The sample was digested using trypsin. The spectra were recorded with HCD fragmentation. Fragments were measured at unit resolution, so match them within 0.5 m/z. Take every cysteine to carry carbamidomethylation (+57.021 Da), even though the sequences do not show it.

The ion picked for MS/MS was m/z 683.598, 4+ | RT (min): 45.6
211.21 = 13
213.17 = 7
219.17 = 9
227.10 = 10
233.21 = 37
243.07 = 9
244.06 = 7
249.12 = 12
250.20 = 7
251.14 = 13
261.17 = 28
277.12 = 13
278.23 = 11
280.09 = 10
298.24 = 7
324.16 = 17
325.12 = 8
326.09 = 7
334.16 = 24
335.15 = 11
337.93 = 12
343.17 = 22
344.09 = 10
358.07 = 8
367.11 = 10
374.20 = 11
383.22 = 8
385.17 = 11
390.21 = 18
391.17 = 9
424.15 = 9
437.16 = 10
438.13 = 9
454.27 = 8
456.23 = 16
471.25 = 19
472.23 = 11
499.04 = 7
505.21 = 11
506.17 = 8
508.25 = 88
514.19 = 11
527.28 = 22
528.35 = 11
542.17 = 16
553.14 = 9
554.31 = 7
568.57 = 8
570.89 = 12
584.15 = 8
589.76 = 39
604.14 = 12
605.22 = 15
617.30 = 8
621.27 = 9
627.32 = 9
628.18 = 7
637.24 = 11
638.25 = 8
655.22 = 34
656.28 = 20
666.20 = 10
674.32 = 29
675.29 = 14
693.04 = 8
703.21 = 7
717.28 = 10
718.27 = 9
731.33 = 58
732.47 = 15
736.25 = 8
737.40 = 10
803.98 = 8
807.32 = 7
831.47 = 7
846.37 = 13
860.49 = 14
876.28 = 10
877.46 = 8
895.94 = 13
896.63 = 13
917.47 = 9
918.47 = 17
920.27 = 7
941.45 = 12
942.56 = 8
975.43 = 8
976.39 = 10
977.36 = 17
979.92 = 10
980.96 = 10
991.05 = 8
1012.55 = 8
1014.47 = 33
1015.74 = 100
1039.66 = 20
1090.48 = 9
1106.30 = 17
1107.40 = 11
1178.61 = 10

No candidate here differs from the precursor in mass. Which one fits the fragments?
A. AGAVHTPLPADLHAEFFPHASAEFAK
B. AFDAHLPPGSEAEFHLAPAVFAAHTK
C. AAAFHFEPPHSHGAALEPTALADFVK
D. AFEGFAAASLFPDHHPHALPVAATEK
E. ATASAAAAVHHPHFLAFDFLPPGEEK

Best fit: B
How many b and y ions match? 4 for A, 18 for B, 8 for C, 11 for D and 10 for E.

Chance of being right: 0.99
Annotated peaks:
mz,ion
219.17,b2+
334.16,b3+
385.17,y3+
456.23,y4+
527.28,y5+
528.35,y5+ isotope
542.17,b5+
627.32,a6+
637.24,b6-H2O+
655.22,b6+
674.32,y6+
675.29,y6+ isotope
803.98,b15++
831.47,b8-H2O+
860.49,b16++
895.94,b17++
941.45,y9+
942.56,y9+ isotope
975.43,b10-H2O+
979.92,b19++
1012.55,y10+